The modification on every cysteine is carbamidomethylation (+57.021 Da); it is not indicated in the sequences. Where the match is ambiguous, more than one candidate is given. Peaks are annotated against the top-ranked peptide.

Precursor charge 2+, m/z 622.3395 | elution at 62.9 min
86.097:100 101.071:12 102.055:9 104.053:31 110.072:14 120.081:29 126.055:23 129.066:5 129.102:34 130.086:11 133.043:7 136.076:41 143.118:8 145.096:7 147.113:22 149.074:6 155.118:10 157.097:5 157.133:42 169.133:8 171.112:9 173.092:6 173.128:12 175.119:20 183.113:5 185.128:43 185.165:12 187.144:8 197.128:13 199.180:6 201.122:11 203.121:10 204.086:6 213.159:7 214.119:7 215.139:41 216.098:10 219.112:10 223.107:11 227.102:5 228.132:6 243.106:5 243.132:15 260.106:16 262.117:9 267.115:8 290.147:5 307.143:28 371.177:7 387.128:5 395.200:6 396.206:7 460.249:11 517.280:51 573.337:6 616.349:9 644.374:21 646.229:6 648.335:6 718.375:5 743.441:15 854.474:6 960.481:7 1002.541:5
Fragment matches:
86.097,imm(L/I)
102.055,imm(E)
129.102,y1-H2O
130.086,y1-NH3
133.043,imm(C(cam))
147.113,y1
157.133,a2
185.128,b2
307.143,y2
371.177,internal PIC
517.280,y4
616.349,y5
960.481,y8
Likeliest peptide: ALVNTEVPICK
P(correct): 99%
Chemical formula: C54H94N14O17S; Monoisotopic mass: 1242.6642 Da; Precursor mass error: +0.2 ppm; Precursor neutral mass: 1242.664 Da

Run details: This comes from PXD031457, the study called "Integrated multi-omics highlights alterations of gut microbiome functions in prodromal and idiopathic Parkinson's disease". Sample conditions: organism: human gut metagenome; material: feces. Enzyme used for proteolysis: trypsin. Spectra were acquired on Q Exactive HF.